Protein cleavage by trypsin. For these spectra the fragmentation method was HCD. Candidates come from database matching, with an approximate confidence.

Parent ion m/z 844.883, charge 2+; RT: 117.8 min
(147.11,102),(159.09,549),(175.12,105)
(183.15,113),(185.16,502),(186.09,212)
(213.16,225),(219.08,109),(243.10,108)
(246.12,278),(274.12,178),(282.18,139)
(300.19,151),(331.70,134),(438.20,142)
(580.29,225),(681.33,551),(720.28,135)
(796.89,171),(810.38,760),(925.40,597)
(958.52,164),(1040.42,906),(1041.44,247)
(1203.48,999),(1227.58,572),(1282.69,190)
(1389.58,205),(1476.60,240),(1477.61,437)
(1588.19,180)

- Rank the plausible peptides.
    VLSWYDN(+0.98)ETGFSNR, probability 0.99

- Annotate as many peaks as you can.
  m/z 175.12: y1
m/z 681.33: y6
m/z 810.38: y7
m/z 925.40: y8
m/z 1040.42: y9
m/z 1203.48: y10
m/z 1389.58: y11
m/z 1476.60: y12
m/z 213.16: b2
m/z 300.19: b3
m/z 282.18: b3-H2O
m/z 185.16: a2
m/z 246.12: internal-SW-CO
m/z 274.12: internal-SW
m/z 159.09: Imm-W

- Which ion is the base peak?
  Ion: y10. m/z: 1203.48. Corresponds to the last 10 residues (YDNETGFSNR), charge 1+.

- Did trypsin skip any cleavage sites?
  No.

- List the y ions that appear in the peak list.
  y1, y6, y7, y8, y9, y10, y11 and y12.